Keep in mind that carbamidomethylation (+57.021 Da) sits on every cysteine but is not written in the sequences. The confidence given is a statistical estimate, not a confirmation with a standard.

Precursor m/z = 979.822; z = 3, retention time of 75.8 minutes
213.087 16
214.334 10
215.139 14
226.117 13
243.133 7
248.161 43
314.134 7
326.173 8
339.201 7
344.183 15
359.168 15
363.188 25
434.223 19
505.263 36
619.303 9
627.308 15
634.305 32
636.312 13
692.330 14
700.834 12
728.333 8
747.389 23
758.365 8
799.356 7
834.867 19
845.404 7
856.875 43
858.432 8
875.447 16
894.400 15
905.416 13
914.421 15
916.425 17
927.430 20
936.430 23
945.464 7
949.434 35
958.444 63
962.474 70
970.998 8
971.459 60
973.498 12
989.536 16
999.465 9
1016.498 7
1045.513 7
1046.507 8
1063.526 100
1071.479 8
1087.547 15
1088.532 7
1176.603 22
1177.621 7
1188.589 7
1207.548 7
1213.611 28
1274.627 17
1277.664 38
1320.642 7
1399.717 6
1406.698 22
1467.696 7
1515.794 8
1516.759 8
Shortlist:
* AEQTEKASK(carb)ATTELETLTSQLEAADTK, 90%
Modified residues: carbamylation on K9 | Monoisotopic mass: 2936.4462 Da | Share of listed intensity explained: 50% | Bond coverage: 17 of 26 | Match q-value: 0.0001 | Neutral mass: 2936.444 Da
What each peak is: {"1063.526": "y10", "962.474": "y9", "248.161": "y2", "1277.664": "y12", "505.263": "y5", "634.305": "y6", "363.188": "y3", "747.389": "y7", "1406.698": "y13", "1176.603": "y11", "434.223": "y4", "875.447": "y8", "344.183": "internal TEL", "1087.547": "b10", "215.139": "internal TL", "636.312": "b12-H2O++", "700.834": "b13-H2O++", "999.465": "b9-NH3", "1046.507": "y10-NH3", "326.173": "internal TEL-H2O", "858.432": "y8-NH3", "758.365": "b7", "1045.513": "y10-H2O", "1016.498": "b9", "845.404": "b8", "1188.589": "b11", "243.133": "internal EL", "945.464": "y9-NH3"}

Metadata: The sample is from Dreissena polymorpha. Digested with trypsin. The instrument was Q Exactive.